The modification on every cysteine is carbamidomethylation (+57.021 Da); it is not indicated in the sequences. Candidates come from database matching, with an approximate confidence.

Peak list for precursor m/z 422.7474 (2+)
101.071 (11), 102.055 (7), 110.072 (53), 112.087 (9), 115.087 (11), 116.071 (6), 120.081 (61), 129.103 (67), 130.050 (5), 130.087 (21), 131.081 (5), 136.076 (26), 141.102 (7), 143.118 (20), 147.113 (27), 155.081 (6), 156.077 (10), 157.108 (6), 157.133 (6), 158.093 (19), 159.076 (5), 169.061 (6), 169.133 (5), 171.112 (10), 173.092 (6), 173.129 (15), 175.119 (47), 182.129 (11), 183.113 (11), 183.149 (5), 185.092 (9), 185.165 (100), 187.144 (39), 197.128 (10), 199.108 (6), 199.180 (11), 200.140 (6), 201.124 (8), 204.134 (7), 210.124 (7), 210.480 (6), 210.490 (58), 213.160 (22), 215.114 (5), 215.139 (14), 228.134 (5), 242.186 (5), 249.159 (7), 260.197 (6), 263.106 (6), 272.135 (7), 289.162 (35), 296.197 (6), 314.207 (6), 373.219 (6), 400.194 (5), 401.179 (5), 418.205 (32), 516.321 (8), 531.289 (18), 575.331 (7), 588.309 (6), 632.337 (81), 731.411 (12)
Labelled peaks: 175.119: y1, 289.162: y3, 418.205: y4, 531.289: y5, 632.337: y6, 731.411: y7, 213.160: b2, 314.207: b3, 157.108: y1-18, 158.093: y1-17, 215.114: y2-17, 272.135: y3-17, 400.194: y4-18, 401.179: y4-17, 296.197: b3-18, 185.165: a2, 102.055: E immonium, 112.087: R-17 immonium
Putative peptide: LVTLEGGR
How sure: secure
Elemental formula: C36H65N11O12
Monoisotopic mass: 843.4814 Da
Intensity explained: 39%
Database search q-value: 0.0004
Precursor neutral mass: 843.480 Da

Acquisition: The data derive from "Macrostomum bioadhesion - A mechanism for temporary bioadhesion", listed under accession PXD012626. Organism: Macrostomum lignano. Conditions of this sample: strain: DV1. Digestion protease: trypsin. Tandem mass spectra were obtained on Q Exactive by means of HCD fragmentation.